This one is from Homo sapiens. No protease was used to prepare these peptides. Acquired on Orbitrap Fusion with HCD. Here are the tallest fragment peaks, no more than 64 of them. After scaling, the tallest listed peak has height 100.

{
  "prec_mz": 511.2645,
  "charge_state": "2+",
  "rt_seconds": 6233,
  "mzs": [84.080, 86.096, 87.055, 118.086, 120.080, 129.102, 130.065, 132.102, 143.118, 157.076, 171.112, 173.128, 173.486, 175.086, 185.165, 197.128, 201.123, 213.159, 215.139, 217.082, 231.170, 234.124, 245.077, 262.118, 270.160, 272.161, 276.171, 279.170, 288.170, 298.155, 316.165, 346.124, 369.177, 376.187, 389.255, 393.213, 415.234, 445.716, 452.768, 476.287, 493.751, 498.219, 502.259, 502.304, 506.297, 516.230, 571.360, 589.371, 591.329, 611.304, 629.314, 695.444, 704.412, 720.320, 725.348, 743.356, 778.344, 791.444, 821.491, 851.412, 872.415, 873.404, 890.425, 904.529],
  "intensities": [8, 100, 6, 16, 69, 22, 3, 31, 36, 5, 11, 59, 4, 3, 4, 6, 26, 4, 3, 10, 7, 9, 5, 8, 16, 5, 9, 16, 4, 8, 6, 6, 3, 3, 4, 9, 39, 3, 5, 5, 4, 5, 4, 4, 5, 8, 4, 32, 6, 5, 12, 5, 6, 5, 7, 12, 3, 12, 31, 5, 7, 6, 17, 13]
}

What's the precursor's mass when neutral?
The calculation (m/z − 1.00728) × 2 returns 1020.514 Da.

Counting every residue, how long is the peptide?
9 amino acid residues.

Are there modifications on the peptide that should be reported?
No modifications to list.

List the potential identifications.
GLTDEINFL
Posterior probability: 99%

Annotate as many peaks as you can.
86.096	imm(L/I)
87.055	imm(N)
120.080	imm(F)
132.102	y1
143.118	a2
171.112	b2
197.128	int. LT-H2O
215.139	int. LT
217.082	int. TD
234.124	int. NF-CO
245.077	int. DE
262.118	int. NF
272.161	b3
279.170	y2
346.124	int. TDE
369.177	b4-H2O
376.187	y3-NH3
393.213	y3
498.219	b5-H2O
502.259	parent-H2O 2+
506.297	y4
516.230	b5
611.304	b6-H2O
629.314	b6
725.348	b7-H2O
743.356	b7
851.412	y7
872.415	b8-H2O
873.404	b8-NH3
890.425	b8